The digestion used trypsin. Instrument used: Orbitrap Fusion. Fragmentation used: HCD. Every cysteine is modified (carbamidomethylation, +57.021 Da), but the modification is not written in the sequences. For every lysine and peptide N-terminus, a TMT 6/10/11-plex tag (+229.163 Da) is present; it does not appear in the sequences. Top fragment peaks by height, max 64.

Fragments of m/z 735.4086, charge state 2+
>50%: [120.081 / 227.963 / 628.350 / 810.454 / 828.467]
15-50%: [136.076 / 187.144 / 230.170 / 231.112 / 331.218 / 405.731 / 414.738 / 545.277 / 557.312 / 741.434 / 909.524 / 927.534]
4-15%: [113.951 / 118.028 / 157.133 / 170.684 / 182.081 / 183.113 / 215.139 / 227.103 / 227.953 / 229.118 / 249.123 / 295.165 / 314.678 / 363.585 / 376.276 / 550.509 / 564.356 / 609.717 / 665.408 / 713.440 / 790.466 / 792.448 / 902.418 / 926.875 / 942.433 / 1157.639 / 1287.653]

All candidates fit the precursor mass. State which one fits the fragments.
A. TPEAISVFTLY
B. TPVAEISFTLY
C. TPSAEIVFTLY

A, namely TPEAISVFTLY.

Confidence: near certain
Peak identities:
182.081,y1 +Y
295.165,y2 +L
331.218,b1 +T
557.312,b3 +PE
628.350,b4 +A
741.434,b5 +I
828.467,b6 +S
927.534,b7 +V
810.454,b6-H2O
909.524,b7-H2O
1157.639,b9-H2O
713.440,a5
187.144,int(TL-CO)
215.139,int(TL)
227.103,int(PE)
231.112,int(FT-H2O)
249.123,int(FT)
120.081,imm(F)
136.076,imm(Y)
230.170,cleaved tag